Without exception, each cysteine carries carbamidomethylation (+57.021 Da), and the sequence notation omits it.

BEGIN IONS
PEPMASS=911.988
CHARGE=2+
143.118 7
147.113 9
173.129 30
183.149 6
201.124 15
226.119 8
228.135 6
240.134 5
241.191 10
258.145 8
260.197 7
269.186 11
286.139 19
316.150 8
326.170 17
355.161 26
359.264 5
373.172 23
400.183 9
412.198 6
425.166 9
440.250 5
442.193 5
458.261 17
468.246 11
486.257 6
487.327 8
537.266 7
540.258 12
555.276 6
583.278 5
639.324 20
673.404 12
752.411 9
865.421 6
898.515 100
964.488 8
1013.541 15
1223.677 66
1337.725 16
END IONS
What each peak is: 147.113: y1 +K | 260.197: y2 +I | 359.264: y3 +V | 487.327: y4 +Q | 673.404: y5 +W | 898.515: y7 +PQ | 1013.541: y8 +D | 1223.677: y10 +PL | 1337.725: y11 +N | 201.124: b2 +SI | 316.150: b3 +D | 373.172: b4 +G | 486.257: b5 +L | 355.161: b4-H2O | 468.246: b5-H2O | 583.278: b6-NH3 | 173.129: a2 | 458.261: a5 | 226.119: internal PQ | 228.135: internal LN | 286.139: internal IDG | 326.170: internal PLD | 400.183: internal DGLN | 412.198: internal PQW | 540.258: internal PQWQ | 639.324: internal PQWQV | 752.411: internal PQWQVI
Proposed peptide: SIDGLNPLDPQWQVIK
Confidence: 99%
Elemental formula: C83H131N21O25
Monoisotopic mass: 1821.9625 Da
Cleavages seen: 12 of 15
Order not fixed by the main ion series: S1-I2, P7-L8, P10-Q11

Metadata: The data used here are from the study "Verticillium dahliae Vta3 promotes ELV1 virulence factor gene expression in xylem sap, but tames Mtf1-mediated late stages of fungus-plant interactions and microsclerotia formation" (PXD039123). Material from Verticillium dahliae JR2 was analysed. The sample: strain: JR2; material: mycelium; medium: potato dextrose medium; time: 5 days growth; extract: GFP-Trap pull-down eluate. Digest: trypsin. Instrument | Q Exactive HF. These are deconvoluted peaks, so an ion of higher charge, the precursor included, can appear at its 1+ m/z.